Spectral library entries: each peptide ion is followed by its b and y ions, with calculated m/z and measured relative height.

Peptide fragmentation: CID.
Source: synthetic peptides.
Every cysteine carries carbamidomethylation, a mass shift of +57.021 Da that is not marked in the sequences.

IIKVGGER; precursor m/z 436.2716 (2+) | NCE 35
{175.119, 3} <y(1)>
{227.175, 13} <b(2)>
{227.673, 2} <b(4)^2+>
{323.188, 100} <y(6)^2+>
{355.270, 7} <b(3)>
{361.183, 4} <y(3)>
{379.730, 19} <y(7)^2+>
{418.204, 60} <y(4)>
{454.339, 23} <b(4)>
{511.360, 1} <b(5)>
{517.273, 63} <y(5)>
{645.368, 67} <y(6)>
{697.424, 2} <b(7)>
{758.452, 2} <y(7)>

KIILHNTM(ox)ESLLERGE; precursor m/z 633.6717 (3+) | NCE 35
{242.186, 3} <b(2)>
{302.158, 2} <y(5)^2+>
{355.270, 7} <b(3)>
{358.701, 2} <y(6)^2+>
{360.232, 3} <b(6)^2+>
{361.183, 13} <y(3)>
{402.217, 4} <y(7)^2+>
{410.756, 7} <b(7)^2+>
{466.738, 4} <y(8)^2+>
{468.354, 14} <b(4)>
{484.273, 11} <b(8)^2+>
{490.226, 48} <y(4)>
{540.255, 18} <y(9)^2+>
{548.795, 21} <b(9)^2+>
{590.779, 16} <y(10)^2+>
{592.311, 45} <b(10)^2+>
{603.310, 100} <y(5)>
{605.413, 28} <b(5)>
{647.801, 5} <y(11)^2+>
{648.853, 43} <b(11)^2+>
{705.395, 32} <b(12)^2+>
{716.394, 78} <y(6)>
{719.456, 12} <b(6)>
{769.916, 7} <b(13)^2+>
{772.872, 41} <y(13)^2+>
{803.426, 44} <y(7)>
{820.504, 25} <b(7)>
{829.414, 76} <y(14)^2+>
{847.967, 6} <b(14)^2+>
{876.477, 53} <b(15)^2+>
{885.956, 70} <y(15)^2+>
{932.468, 24} <y(8)>
{967.539, 2} <b(8)>
{1079.504, 9} <y(9)>
{1180.551, 4} <y(10)>
{1183.614, 1} <b(10)>
{1294.594, 3} <y(11)>
{1296.698, 2} <b(11)>

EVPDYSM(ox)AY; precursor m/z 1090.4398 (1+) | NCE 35
{487.186, 3} <y(4)>
{604.261, 2} <b(5)>
{650.249, 3} <y(5)>
{691.293, 1} <b(6)>
{838.329, 4} <b(7)>
{862.329, 100} <y(7)>
{909.366, 16} <b(8)>

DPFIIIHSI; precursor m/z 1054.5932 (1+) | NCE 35
{356.193, 8} <y(3)>
{360.155, 3} <b(3)>
{469.277, 6} <y(4)>
{473.239, 10} <b(4)>
{582.361, 8} <y(5)>
{586.324, 38} <b(5)>
{695.445, 6} <y(6)>
{699.408, 31} <b(6)>
{836.466, 48} <b(7)>
{842.513, 6} <y(7)>
{923.499, 51} <b(8)>
{939.566, 100} <y(8)>